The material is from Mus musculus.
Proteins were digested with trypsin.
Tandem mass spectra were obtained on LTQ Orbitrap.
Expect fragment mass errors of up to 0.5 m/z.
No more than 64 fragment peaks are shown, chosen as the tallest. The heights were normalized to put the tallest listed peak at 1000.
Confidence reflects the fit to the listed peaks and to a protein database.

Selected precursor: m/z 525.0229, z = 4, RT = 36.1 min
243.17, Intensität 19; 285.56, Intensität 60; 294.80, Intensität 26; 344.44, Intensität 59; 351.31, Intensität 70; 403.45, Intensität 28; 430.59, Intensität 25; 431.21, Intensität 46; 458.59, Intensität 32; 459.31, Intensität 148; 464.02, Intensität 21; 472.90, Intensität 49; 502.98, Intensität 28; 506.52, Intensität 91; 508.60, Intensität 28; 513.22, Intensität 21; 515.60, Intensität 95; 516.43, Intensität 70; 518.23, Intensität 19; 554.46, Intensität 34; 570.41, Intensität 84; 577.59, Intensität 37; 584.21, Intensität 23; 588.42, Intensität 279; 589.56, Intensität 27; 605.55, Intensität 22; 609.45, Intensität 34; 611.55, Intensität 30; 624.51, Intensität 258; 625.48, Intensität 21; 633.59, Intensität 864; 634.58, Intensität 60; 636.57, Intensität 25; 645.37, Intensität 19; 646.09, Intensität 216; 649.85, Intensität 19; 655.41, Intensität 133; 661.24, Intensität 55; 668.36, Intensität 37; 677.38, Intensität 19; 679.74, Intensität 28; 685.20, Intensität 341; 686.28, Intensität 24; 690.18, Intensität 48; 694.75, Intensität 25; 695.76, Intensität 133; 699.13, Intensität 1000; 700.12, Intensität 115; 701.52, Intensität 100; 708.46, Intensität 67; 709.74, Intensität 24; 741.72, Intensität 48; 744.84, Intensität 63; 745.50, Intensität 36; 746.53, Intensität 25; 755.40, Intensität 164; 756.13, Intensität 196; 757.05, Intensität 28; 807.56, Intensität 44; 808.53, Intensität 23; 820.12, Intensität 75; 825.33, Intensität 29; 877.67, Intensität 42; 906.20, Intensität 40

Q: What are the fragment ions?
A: 344.44 -> y3 +GK[Label:13C(6)]K[Label:13C(6)], 459.31 -> y4 +D, 588.42 -> y5 +E, 701.52 -> y6 +L, 646.09 -> y11^2+, 695.76 -> y12^2+ +V, 609.45 -> b5, 708.46 -> b6 +V, 807.56 -> b7 +V, 554.46 -> b9^2+ +HY, 633.59 -> b11^2+ +TG, 699.13 -> b12^2+ +M, 755.40 -> b13^2+ +L, 820.12 -> b14^2+ +E, 570.41 -> y5-18, 624.51 -> b11-18^2+, 589.56 -> y5 iso1, 808.53 -> b7 iso1

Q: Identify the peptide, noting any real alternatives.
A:
1) R[Label:13C(6)]GQTC[Carbamidomethyl]VVHYTGMLEDGK[Label:13C(6)]K[Label:13C(6)] | almost certain, 99%

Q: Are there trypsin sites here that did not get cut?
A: No, none.

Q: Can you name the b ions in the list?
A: b5, b6, b7, b9, b11, b12, b13 and b14.